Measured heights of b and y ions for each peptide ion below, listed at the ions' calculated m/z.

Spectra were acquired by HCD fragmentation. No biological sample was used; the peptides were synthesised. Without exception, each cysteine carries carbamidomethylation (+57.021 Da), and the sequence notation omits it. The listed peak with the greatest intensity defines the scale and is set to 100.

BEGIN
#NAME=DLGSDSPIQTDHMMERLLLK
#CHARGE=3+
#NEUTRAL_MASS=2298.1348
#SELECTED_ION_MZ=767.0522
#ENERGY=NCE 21
| Peak m/z | height | assignment |
| ----- | ----- | ----- |
| 147.113 | 2 | y(1) |
| 229.118 | 48 | b(2) |
| 260.197 | 1 | y(2) |
| 286.140 | 14 | b(3) |
| 373.172 | 11 | b(4) |
| 488.199 | 8 | b(5) |
| 575.231 | 6 | b(6) |
| 585.828 | 2 | y(9)++ |
| 643.341 | 1 | y(10)++ |
| 693.865 | 4 | y(11)++ |
| 757.895 | 5 | y(12)++ |
| 814.437 | 1 | y(13)++ |
| 862.963 | 26 | y(14)++ |
| 906.479 | 21 | y(15)++ |
| 963.992 | 25 | y(16)++ |
| 1007.508 | 17 | y(17)++ |
| 1036.019 | 100 | y(18)++ |
| 1077.022 | 1 | b(19)++ |
END

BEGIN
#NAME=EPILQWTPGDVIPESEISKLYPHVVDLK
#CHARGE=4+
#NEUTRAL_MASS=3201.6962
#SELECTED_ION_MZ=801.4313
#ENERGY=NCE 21
| Peak m/z | height | assignment |
| ----- | ----- | ----- |
| 260.197 | 14 | y(2) |
| 618.672 | 38 | y(16)+++ |
| 656.366 | 7 | y(17)+++ |
| 767.409 | 8 | b(6) |
| 779.090 | 40 | y(21)+++ |
| 812.772 | 20 | y(22)+++ |
| 814.456 | 4 | y(14)++ |
| 868.456 | 13 | b(7) |
| 874.799 | 13 | y(23)+++ |
| 878.978 | 5 | y(15)++ |
| 927.504 | 100 | y(16)++ |
| 981.843 | 6 | b(26)+++ |
| 984.046 | 9 | y(17)++ |
| 1022.531 | 3 | b(9) |
| 1060.549 | 3 | b(19)++ |
| 1137.557 | 8 | b(10) |
| 1168.131 | 11 | y(21)++ |
| 1218.655 | 3 | y(22)++ |
| 1236.626 | 21 | b(11) |
| 1349.710 | 8 | b(12) |
END

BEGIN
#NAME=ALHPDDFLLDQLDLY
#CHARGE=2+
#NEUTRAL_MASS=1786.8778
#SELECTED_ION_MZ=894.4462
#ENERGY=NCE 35
| Peak m/z | height | assignment |
| ----- | ----- | ----- |
| 182.081 | 20 | y(1) |
| 185.128 | 1 | b(2) |
| 295.165 | 30 | y(2) |
| 322.187 | 52 | b(3) |
| 398.685 | 2 | b(7)++ |
| 410.192 | 2 | y(3) |
| 419.240 | 1 | b(4) |
| 455.227 | 9 | b(8)++ |
| 511.769 | 11 | b(9)++ |
| 523.276 | 1 | y(4) |
| 534.267 | 6 | b(5) |
| 569.282 | 14 | b(10)++ |
| 633.312 | 5 | b(11)++ |
| 649.294 | 15 | b(6) |
| 651.335 | 1 | y(5) |
| 689.854 | 3 | b(12)++ |
| 796.362 | 47 | b(7) |
| 909.446 | 100 | b(8) |
| 1022.531 | 55 | b(9) |
| 1137.557 | 40 | b(10) |
| 1265.616 | 27 | b(11) |
| 1378.700 | 5 | b(12) |
| 1493.727 | 20 | b(13) |
| 1606.811 | 1 | b(14) |
END

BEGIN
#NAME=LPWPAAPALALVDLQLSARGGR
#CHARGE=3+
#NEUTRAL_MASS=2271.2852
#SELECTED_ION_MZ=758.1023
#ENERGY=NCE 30
| Peak m/z | height | assignment |
| ----- | ----- | ----- |
| 175.119 | 2 | y(1) |
| 211.144 | 18 | b(2) |
| 397.223 | 11 | b(3) |
| 479.283 | 3 | y(9)++ |
| 494.276 | 2 | b(4) |
| 536.797 | 1 | y(10)++ |
| 565.313 | 1 | b(5) |
| 636.350 | 2 | b(6) |
| 642.873 | 1 | y(12)++ |
| 678.391 | 2 | y(13)++ |
| 734.933 | 1 | y(14)++ |
| 818.978 | 26 | y(16)++ |
| 854.497 | 9 | y(17)++ |
| 890.015 | 11 | y(18)++ |
| 938.542 | 100 | y(19)++ |
| 957.559 | 4 | y(9) |
| 1031.581 | 17 | y(20)++ |
END

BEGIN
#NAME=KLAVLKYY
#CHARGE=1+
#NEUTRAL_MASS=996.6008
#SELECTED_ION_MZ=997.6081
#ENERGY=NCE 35
| Peak m/z | height | assignment |
| ----- | ----- | ----- |
| 182.081 | 5 | y(1) |
| 242.186 | 80 | b(2) |
| 313.223 | 41 | b(3) |
| 345.145 | 21 | y(2) |
| 412.292 | 100 | b(4) |
| 473.239 | 33 | y(3) |
| 525.376 | 94 | b(5) |
| 586.324 | 13 | y(4) |
| 653.471 | 44 | b(6) |
| 685.392 | 4 | y(5) |
| 756.429 | 4 | y(6) |
| 816.534 | 29 | b(7) |
END

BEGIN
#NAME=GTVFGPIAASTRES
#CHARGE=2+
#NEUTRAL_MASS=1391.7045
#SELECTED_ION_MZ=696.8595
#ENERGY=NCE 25
| Peak m/z | height | assignment |
| ----- | ----- | ----- |
| 106.050 | 1 | y(1) |
| 159.076 | 4 | b(2) |
| 235.092 | 2 | y(2) |
| 258.145 | 25 | b(3) |
| 391.194 | 4 | y(3) |
| 405.213 | 15 | b(4) |
| 462.235 | 19 | b(5) |
| 466.246 | 46 | y(9)++ |
| 492.241 | 8 | y(4) |
| 494.757 | 17 | y(10)++ |
| 559.287 | 3 | b(6) |
| 568.291 | 53 | y(11)++ |
| 579.273 | 27 | y(5) |
| 579.817 | 1 | b(12)++ |
| 617.825 | 17 | y(12)++ |
| 644.338 | 7 | b(13)++ |
| 650.310 | 48 | y(6) |
| 668.349 | 3 | y(13)++ |
| 672.372 | 5 | b(7) |
| 721.348 | 45 | y(7) |
| 743.409 | 5 | b(8) |
| 814.446 | 4 | b(9) |
| 834.432 | 6 | y(8) |
| 901.478 | 2 | b(10) |
| 931.484 | 94 | y(9) |
| 988.506 | 100 | y(10) |
| 1002.525 | 1 | b(11) |
| 1135.574 | 37 | y(11) |
| 1158.627 | 2 | b(12) |
| 1234.643 | 3 | y(12) |
END

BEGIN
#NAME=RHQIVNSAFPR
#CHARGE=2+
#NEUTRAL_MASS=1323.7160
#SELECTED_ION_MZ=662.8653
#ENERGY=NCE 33
| Peak m/z | height | assignment |
| ----- | ----- | ----- |
| 175.119 | 57 | y(1) |
| 272.172 | 36 | y(2) |
| 418.230 | 10 | b(7)++ |
| 490.277 | 10 | y(4) |
| 584.815 | 39 | y(10)++ |
| 790.421 | 17 | y(7) |
| 903.505 | 20 | y(8) |
| 906.490 | 35 | b(8) |
| 1031.563 | 54 | y(9) |
| 1053.559 | 63 | b(9) |
| 1168.622 | 100 | y(10) |
END

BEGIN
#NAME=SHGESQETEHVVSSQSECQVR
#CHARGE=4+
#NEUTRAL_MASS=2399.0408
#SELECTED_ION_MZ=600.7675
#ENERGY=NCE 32
| Peak m/z | height | assignment |
| ----- | ----- | ----- |
| 175.119 | 32 | y(1) |
| 225.098 | 55 | b(2) |
| 274.187 | 19 | y(2) |
| 281.642 | 5 | y(4)++ |
| 389.679 | 4 | y(6)++ |
| 402.246 | 32 | y(3) |
| 411.162 | 8 | b(4) |
| 469.876 | 4 | b(13)+++ |
| 561.726 | 79 | b(10)++ |
| 562.277 | 100 | y(4) |
| 592.272 | 22 | y(15)+++ |
| 611.260 | 72 | b(11)++ |
| 626.253 | 8 | b(6) |
| 660.794 | 67 | b(12)++ |
| 691.319 | 54 | y(5) |
| 704.310 | 34 | b(13)++ |
| 747.826 | 11 | b(14)++ |
| 755.295 | 6 | b(7) |
| 778.351 | 96 | y(6) |
| 811.856 | 8 | b(15)++ |
| 855.372 | 6 | b(16)++ |
| 985.386 | 14 | b(9) |
| 1122.445 | 5 | b(10) |
| 1221.513 | 4 | b(11) |
| 1320.582 | 6 | b(12) |
END

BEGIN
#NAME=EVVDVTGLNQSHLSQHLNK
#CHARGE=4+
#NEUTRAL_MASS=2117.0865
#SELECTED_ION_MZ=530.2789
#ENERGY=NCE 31
| Peak m/z | height | assignment |
| ----- | ----- | ----- |
| 131.081 | 4 | y(2)++ |
| 147.113 | 6 | y(1) |
| 229.118 | 26 | b(2) |
| 256.153 | 1 | y(4)++ |
| 261.156 | 18 | y(2) |
| 328.187 | 2 | b(3) |
| 363.698 | 1 | y(6)++ |
| 374.240 | 7 | y(3) |
| 420.240 | 2 | y(7)++ |
| 435.893 | 3 | y(11)+++ |
| 443.214 | 9 | b(4) |
| 473.588 | 6 | y(12)+++ |
| 488.770 | 5 | y(8)++ |
| 492.595 | 9 | y(13)+++ |
| 511.299 | 8 | y(4) |
| 526.278 | 31 | y(14)+++ |
| 532.286 | 13 | y(9)++ |
| 542.282 | 3 | b(5) |
| 559.301 | 2 | y(15)+++ |
| 596.315 | 10 | y(10)++ |
| 639.357 | 3 | y(5) |
| 643.330 | 1 | b(6) |
| 653.337 | 64 | y(11)++ |
| 700.351 | 3 | b(7) |
| 709.879 | 24 | y(12)++ |
| 726.389 | 16 | y(6) |
| 738.389 | 89 | y(13)++ |
| 740.376 | 1 | b(14)++ |
| 788.913 | 100 | y(14)++ |
| 838.447 | 15 | y(15)++ |
| 839.473 | 11 | y(7) |
| 895.961 | 13 | y(16)++ |
| 945.495 | 1 | y(17)++ |
| 976.532 | 5 | y(8) |
| 1063.564 | 7 | y(9) |
| 1191.623 | 1 | y(10) |
| 1305.666 | 1 | y(11) |
END

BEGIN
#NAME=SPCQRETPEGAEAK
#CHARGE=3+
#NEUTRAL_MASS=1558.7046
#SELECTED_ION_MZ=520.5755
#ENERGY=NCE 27
| Peak m/z | height | assignment |
| ----- | ----- | ----- |
| 147.113 | 7 | y(1) |
| 185.092 | 18 | b(2) |
| 218.150 | 34 | y(2) |
| 315.145 | 4 | b(5)++ |
| 345.123 | 4 | b(3) |
| 347.193 | 1 | y(3) |
| 351.177 | 48 | y(7)++ |
| 379.666 | 12 | b(6)++ |
| 401.701 | 3 | y(8)++ |
| 418.230 | 1 | y(4) |
| 430.190 | 47 | b(7)++ |
| 473.181 | 2 | b(4) |
| 475.251 | 17 | y(5) |
| 478.716 | 2 | b(8)++ |
| 543.238 | 8 | b(9)++ |
| 544.273 | 9 | y(10)++ |
| 571.748 | 4 | b(10)++ |
| 604.294 | 10 | y(6) |
| 607.267 | 8 | b(11)++ |
| 608.302 | 28 | y(11)++ |
| 629.282 | 2 | b(5) |
| 671.788 | 18 | b(12)++ |
| 688.317 | 100 | y(12)++ |
| 701.346 | 54 | y(7) |
| 707.307 | 2 | b(13)++ |
| 736.844 | 19 | y(13)++ |
| 758.325 | 4 | b(6) |
| 802.394 | 4 | y(8) |
| 859.373 | 18 | b(7) |
| 931.437 | 1 | y(9) |
| 1085.468 | 1 | b(9) |
| 1213.527 | 1 | b(11) |
END

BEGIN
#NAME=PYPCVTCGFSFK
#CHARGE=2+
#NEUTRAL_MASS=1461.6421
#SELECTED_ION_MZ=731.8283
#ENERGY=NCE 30
| Peak m/z | height | assignment |
| ----- | ----- | ----- |
| 147.113 | 4 | y(1) |
| 261.123 | 19 | b(2) |
| 294.181 | 3 | y(2) |
| 381.213 | 4 | y(3) |
| 528.282 | 1 | y(4) |
| 553.244 | 3 | y(9)++ |
| 585.303 | 4 | y(5) |
| 601.770 | 100 | y(10)++ |
| 683.302 | 12 | y(11)++ |
| 718.323 | 1 | b(6) |
| 745.334 | 7 | y(6) |
| 846.381 | 19 | y(7) |
| 945.450 | 18 | y(8) |
| 1105.480 | 14 | y(9) |
| 1202.533 | 58 | y(10) |
| 1365.597 | 5 | y(11) |
END

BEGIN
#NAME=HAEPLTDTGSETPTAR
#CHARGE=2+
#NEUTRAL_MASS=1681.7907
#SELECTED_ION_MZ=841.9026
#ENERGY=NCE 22
| Peak m/z | height | assignment |
| ----- | ----- | ----- |
| 175.119 | 3 | y(1) |
| 209.103 | 56 | b(2) |
| 338.146 | 94 | b(3) |
| 444.257 | 9 | y(4) |
| 545.304 | 13 | y(5) |
| 548.283 | 8 | b(5) |
| 649.330 | 6 | b(6) |
| 673.333 | 14 | y(13)++ |
| 737.855 | 27 | y(14)++ |
| 761.379 | 3 | y(7) |
| 764.357 | 19 | b(7) |
| 773.373 | 6 | y(15)++ |
| 818.400 | 8 | y(8) |
| 865.405 | 5 | b(8) |
| 919.448 | 22 | y(9) |
| 922.427 | 2 | b(9) |
| 1034.475 | 10 | y(10) |
| 1135.523 | 8 | y(11) |
| 1138.501 | 6 | b(11) |
| 1239.549 | 4 | b(12) |
| 1248.607 | 2 | y(12) |
| 1345.659 | 100 | y(13) |
| 1474.702 | 32 | y(14) |
| 1508.686 | 1 | b(15) |
| 1545.739 | 5 | y(15) |
END

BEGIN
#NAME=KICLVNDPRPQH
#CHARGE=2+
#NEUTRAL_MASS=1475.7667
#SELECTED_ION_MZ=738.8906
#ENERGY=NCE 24
| Peak m/z | height | assignment |
| ----- | ----- | ----- |
| 156.077 | 11 | y(1) |
| 242.186 | 2 | b(2) |
| 381.188 | 3 | y(3) |
| 402.217 | 1 | b(3) |
| 515.301 | 2 | b(4) |
| 614.369 | 5 | b(5) |
| 618.301 | 10 | y(10)++ |
| 634.342 | 100 | y(5) |
| 674.843 | 5 | y(11)++ |
| 749.369 | 2 | y(6) |
| 843.439 | 72 | b(7) |
| 863.412 | 5 | y(7) |
| 962.480 | 4 | y(8) |
| 1075.564 | 4 | y(9) |
| 1096.593 | 2 | b(9) |
| 1235.595 | 3 | y(10) |
END

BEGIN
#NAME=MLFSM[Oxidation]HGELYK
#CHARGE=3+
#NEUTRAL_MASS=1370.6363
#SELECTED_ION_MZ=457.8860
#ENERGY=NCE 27
| Peak m/z | height | assignment |
| ----- | ----- | ----- |
| 147.113 | 10 | y(1) |
| 245.132 | 13 | b(2) |
| 310.176 | 6 | y(2) |
| 373.695 | 3 | y(6)++ |
| 392.200 | 1 | b(3) |
| 423.260 | 4 | y(3) |
| 447.213 | 7 | y(7)++ |
| 490.729 | 25 | y(8)++ |
| 552.303 | 1 | y(4) |
| 564.263 | 100 | y(9)++ |
| 609.324 | 10 | y(5) |
| 620.805 | 47 | y(10)++ |
| 746.383 | 11 | y(6) |
| 893.419 | 3 | y(7) |
| 980.451 | 8 | y(8) |
| 1127.519 | 1 | y(9) |
END